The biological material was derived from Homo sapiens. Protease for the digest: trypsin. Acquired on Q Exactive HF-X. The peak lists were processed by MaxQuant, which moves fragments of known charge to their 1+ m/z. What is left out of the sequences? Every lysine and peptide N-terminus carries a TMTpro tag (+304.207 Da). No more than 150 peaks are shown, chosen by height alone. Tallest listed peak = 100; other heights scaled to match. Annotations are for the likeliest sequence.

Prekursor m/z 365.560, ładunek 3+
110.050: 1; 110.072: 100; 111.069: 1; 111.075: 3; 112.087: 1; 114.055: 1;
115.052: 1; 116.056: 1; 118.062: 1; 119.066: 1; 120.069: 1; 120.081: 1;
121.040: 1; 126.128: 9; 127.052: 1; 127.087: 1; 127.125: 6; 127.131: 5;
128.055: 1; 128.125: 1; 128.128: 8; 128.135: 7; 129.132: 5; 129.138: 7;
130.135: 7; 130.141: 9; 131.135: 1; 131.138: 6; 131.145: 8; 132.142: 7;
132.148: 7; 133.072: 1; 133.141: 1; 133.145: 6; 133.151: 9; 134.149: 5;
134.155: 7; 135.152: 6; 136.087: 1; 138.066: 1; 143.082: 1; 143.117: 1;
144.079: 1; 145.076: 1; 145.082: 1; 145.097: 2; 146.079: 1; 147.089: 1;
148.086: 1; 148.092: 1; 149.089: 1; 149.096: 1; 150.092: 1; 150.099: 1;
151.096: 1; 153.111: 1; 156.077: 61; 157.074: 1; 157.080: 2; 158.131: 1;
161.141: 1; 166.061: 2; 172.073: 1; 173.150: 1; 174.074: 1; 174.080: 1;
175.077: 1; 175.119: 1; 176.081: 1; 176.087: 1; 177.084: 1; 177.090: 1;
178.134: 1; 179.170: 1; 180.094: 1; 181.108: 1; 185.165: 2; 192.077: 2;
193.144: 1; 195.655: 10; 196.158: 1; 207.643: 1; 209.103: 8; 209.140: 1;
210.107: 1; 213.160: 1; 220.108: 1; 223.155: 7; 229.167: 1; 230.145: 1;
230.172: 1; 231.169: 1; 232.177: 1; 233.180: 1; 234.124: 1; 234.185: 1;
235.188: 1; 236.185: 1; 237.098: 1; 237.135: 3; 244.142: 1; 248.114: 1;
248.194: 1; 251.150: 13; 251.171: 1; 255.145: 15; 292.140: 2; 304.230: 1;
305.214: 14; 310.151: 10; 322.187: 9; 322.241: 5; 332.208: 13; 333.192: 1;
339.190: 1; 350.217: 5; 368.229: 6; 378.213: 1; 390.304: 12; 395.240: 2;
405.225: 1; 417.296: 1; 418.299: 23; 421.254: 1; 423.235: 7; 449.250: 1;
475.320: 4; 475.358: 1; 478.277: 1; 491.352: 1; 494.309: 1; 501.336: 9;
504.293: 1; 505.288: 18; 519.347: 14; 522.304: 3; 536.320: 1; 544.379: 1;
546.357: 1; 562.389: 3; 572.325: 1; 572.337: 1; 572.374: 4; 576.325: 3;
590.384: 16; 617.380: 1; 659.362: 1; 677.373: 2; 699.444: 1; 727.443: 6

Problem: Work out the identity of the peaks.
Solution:
156.077,y1
255.145,y2
368.229,y3
505.288,y4
576.325,y5
677.373,y6
339.190,y6(2+)
418.299,b1
519.347,b2
590.384,b3
727.443,b4
138.066,y1-H2O
237.135,y2-H2O
350.217,y3-H2O
659.362,y6-H2O
501.336,b2-H2O
572.374,b3-H2O
390.304,a1
491.352,a2
562.389,a3
699.444,a4
181.108,int(AH-CO)
185.165,int(LV-CO)
209.103,int(AH)
213.160,int(LV)
223.155,int(HL-CO)
251.150,int(HL)
292.140,int(TAH-H2O)
310.151,int(TAH)
322.187,int(AHL)
421.254,int(AHLV)
423.235,int(TAHL)
110.072,imm H
305.214,tag ion
126.128,tag reporter
127.125,tag reporter
127.131,tag reporter
128.125,tag reporter
128.128,tag reporter
128.135,tag reporter
129.132,tag reporter
129.138,tag reporter
130.135,tag reporter
130.141,tag reporter
131.135,tag reporter
131.138,tag reporter
131.145,tag reporter
132.142,tag reporter
132.148,tag reporter
133.141,tag reporter
133.145,tag reporter
133.151,tag reporter
134.149,tag reporter
134.155,tag reporter
135.152,tag reporter
111.075,imm H isotope
157.080,y1 isotope
210.107,int(AH) isotope

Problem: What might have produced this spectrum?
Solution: ITAHLVH [very strong]

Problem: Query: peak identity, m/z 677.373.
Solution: Ion: y6. m/z: 677.373. Corresponds to the last 6 residues (TAHLVH), charge 1+.